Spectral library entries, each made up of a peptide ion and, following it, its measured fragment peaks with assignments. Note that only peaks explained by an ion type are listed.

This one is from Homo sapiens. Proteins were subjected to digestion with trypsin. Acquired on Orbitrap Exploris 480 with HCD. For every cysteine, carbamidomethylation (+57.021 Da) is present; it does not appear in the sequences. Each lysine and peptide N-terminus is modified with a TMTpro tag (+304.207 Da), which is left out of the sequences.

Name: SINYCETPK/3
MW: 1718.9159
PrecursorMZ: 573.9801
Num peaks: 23
136.076 565 immonium Y
262.087 21 int. CE-CO
274.690 446 y2^2+
290.081 95 int. CE
305.215 56 intact tag
324.102 23 int. YC
325.214 35 y3^2+
391.129 52 int. CET
392.249 128 b1
451.321 282 y1
477.338 24 a2
505.332 176 b2
548.373 999 y2
591.382 31 a3
619.374 699 b3
649.420 115 y3
754.442 106 a4
760.451 47 y4-H2O
778.467 67 y4
782.437 364 b4
914.470 27 a5
942.468 74 b5
1071.512 75 b6
Chance of being right: 99%

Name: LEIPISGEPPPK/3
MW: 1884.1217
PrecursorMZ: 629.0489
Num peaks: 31
159.076 77 int. GE-CO
167.118 50 int. PP-CO
187.072 32 int. GE
195.113 91 int. PP
227.102 17 int. EP
274.690 239 y2^2+
280.166 85 int. PIS-H2O
284.124 17 int. GEP
298.177 47 int. PIS
305.214 30 intact tag
323.217 893 y3^2+
355.198 20 int. PISG
371.743 953 y4^2+
418.299 93 b1
451.321 171 y1
484.237 51 int. PISGE
519.346 20 a2
547.342 394 b2
548.372 665 y2
627.420 15 y3-H2O
632.430 84 a3
642.415 21 b3-H2O
645.427 418 y3
660.426 999 b3
742.479 410 y4
757.482 46 b4
957.594 49 b6
1014.614 39 b7
1015.631 25 b7 isotope
1115.659 42 a8
1143.658 231 b8
Chance of being right: 99%

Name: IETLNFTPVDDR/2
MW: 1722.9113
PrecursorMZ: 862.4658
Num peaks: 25
175.119 617 y1
290.146 999 y2
305.214 138 intact tag
390.302 157 a1
405.172 73 y3
418.299 592 b1
547.340 217 b2
584.265 106 y5-NH3
601.295 214 y5
648.388 116 b3
702.341 74 y6
761.474 122 b4
849.421 73 y7
853.457 142 precursor-H2O^2+
853.956 217 precursor-NH3^2+
875.519 193 b5
963.460 118 y8
1022.579 187 b6
1076.535 101 y9
1123.639 257 b7
1124.625 89 b7 isotope
1177.574 202 y10
1306.625 331 y11
1434.785 210 b10
1549.790 156 b11
Chance of being right: 99%